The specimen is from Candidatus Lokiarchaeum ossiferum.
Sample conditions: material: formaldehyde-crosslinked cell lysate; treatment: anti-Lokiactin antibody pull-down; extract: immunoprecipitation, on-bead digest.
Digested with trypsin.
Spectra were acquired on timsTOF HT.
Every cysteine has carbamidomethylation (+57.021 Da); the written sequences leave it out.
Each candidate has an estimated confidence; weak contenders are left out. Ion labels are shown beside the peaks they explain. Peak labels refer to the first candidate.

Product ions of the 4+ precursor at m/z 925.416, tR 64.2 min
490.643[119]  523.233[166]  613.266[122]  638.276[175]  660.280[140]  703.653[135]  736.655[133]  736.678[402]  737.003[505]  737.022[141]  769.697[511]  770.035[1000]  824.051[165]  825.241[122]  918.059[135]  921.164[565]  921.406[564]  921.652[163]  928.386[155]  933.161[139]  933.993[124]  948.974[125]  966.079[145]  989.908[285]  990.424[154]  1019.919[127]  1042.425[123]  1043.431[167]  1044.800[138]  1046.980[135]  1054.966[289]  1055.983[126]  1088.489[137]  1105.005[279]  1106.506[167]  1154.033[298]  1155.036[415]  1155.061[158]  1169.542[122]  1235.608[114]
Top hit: not identified
Neutral mass: 3697.635 Da